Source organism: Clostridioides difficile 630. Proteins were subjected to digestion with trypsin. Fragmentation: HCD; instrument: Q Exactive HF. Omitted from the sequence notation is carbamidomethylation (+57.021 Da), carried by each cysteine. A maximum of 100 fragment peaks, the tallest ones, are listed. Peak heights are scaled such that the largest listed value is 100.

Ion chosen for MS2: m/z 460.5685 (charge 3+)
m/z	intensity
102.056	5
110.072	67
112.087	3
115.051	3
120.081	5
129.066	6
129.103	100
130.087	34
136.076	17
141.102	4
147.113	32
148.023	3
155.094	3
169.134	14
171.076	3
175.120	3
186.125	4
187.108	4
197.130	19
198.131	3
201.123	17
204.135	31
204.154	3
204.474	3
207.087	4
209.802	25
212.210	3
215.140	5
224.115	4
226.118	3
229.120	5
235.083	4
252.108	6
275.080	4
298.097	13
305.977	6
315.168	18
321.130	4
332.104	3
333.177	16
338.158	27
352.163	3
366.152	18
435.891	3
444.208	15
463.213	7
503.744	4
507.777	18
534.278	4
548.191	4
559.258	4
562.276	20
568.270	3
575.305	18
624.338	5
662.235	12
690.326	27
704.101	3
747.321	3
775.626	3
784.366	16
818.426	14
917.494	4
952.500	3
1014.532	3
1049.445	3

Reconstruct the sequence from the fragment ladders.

The precursor's neutral mass is 1378.684 Da, given m/z 460.5685 and charge 3+.

Reading the y ions from the C-terminus, with water plus a proton (19.018) as the start:
y1 147.113: +128.095 = K
y2 204.135: +57.022 = G
y3 333.177: +129.042 = E
y5 575.305: +242.128 = a gap (could be E + L/I, or K + N, in either order)
y6 690.326: +115.021 = D
y7 818.426: +128.100 = K
y8 917.494: +99.068 = V
Last y ion to MH+: 462.20 = an unresolved gap

b ions read from the N-terminal end; the starting point is a proton (1.007):
b 115.051: +114.044 = possibly N, or G + G
b 366.152: +251.101 = a gap (could be H + N, in either order)
b 562.276: +196.124 = a gap (could be P + V, in either order)

Between the cleavages of b 366.152 and y 917.494, by the precursor mass: 97.05 = P

Together the steps give (114.044 Da)(251.101 Da)PVKD(242.128 Da)EGK, with each open stretch written as its mass.

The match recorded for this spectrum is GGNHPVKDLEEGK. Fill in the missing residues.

GG accounts for the 114.044 gap (calc. 114.043).
NH accounts for the 251.101 gap (calc. 251.102).
LE accounts for the 242.128 gap (calc. 242.127).
Whole peptide: calculated 1378.684 Da, measured 1378.684.

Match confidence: secure
Assigned peaks: {"y1+ +K": 147.11, "y2+ +G": 204.14, "y3+ +E": 333.18, "y5+ +LE": 575.31, "y6+ +D": 690.33, "y7+ +K": 818.43, "y8+ +V": 917.49, "y9++ +P": 507.78, "b2+ +GG": 115.05, "b4+ +NH": 366.15, "b6+ +PV": 562.28, "y1-H2O+": 129.10, "y1-NH3+": 130.09, "y2-H2O+": 186.13, "y2-NH3+": 187.11, "y3-H2O+": 315.17, "y4-H2O+": 444.21, "a4+": 338.16, "a6+": 534.28, "internal PV-CO": 169.13, "internal PV": 197.13, "internal DL-CO": 201.12, "internal NH-CO": 224.12, "internal DL": 229.12, "internal NH": 252.11, "immonium E": 102.06, "immonium H": 110.07}
Probable co-eluting peptide: HCSYNLK (2+), giving b2+ 298.10, b4+ 548.19, y5+ 624.34, b5+ 662.24, y6+ 784.37